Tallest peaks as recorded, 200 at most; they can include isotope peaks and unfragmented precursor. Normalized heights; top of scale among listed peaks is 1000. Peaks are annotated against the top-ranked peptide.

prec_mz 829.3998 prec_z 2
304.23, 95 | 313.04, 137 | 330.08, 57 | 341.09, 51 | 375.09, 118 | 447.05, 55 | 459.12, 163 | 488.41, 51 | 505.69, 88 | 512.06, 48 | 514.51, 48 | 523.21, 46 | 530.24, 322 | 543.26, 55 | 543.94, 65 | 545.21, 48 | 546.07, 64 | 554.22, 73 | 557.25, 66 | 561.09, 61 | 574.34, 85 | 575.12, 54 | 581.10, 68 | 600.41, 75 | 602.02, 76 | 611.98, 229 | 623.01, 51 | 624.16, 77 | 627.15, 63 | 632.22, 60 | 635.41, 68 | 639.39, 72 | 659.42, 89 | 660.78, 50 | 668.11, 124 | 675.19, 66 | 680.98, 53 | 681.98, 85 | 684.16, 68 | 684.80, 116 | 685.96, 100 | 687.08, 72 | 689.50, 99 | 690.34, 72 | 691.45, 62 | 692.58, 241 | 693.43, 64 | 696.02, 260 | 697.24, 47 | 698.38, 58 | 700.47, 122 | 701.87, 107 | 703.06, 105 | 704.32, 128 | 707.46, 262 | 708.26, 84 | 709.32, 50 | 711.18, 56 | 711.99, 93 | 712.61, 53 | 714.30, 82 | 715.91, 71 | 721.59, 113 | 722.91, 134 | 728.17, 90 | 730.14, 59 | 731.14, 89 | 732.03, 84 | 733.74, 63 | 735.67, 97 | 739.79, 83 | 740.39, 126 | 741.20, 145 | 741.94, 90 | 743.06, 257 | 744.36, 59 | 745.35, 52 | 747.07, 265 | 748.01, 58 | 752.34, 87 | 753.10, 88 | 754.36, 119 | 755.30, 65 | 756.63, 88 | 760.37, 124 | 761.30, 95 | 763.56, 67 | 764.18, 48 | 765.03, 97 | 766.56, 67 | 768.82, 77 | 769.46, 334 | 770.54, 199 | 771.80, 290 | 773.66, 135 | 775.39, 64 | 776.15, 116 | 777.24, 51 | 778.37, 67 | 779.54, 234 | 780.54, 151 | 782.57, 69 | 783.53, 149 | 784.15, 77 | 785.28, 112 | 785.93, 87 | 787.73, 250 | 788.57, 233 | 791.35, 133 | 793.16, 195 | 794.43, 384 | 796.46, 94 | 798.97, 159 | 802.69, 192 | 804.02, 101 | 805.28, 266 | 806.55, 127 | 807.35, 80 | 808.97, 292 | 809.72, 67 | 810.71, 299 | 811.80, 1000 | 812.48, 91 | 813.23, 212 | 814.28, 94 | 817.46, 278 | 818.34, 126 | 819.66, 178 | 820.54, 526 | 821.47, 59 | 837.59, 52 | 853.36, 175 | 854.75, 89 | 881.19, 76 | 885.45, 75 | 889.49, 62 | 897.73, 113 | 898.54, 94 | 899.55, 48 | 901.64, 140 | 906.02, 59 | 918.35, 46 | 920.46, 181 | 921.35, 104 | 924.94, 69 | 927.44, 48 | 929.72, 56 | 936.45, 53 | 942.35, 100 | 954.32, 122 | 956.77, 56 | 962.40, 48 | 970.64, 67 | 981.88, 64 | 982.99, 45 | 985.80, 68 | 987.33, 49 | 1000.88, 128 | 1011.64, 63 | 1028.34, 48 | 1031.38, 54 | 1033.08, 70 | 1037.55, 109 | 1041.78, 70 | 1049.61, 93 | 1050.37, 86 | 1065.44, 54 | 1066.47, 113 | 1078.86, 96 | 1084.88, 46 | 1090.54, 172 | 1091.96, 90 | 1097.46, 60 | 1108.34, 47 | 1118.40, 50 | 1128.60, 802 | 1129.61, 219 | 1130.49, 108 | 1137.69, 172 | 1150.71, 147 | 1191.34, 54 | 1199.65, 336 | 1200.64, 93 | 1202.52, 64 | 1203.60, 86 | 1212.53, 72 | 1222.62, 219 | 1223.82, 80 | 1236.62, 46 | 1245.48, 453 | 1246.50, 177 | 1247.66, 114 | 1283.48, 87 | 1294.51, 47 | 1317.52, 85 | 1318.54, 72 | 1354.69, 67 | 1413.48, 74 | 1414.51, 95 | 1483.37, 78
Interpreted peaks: y2+ 304.23 | y3+ 375.09 | y6+ 704.32 | y7+ 805.28 | y10+ 1128.60 | y11+ 1199.65 | y13++ 700.47 | y14++ 765.03 | b3+ 330.08 | b4+ 459.12 | b5+ 530.24 | b6+ 627.15 | b7+ 740.39 | b8+ 853.36 | b11+ 1212.53 | b12+ 1283.48 | b13+ 1354.69 | y5-H2O+ 557.25 | b9-H2O+ 936.45 | b10-H2O+ 1065.44 | parent-H2O++ 820.54 | y10+ M+1 1129.61 | y11+ M+1 1200.64
Proposed sequence: [+42.0106]-SEAEAPLITEEAAER
Confidence: 0.99
Chemical formula: C69H112N18O29; Calculated mass: 1656.7843 Da; Backbone bonds with an ion: 12 of 14; Neutral mass: 1656.785 Da

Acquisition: Proteins were digested with trypsin. Fragmentation: CID. Fragment m/z values are accurate only to about 0.5.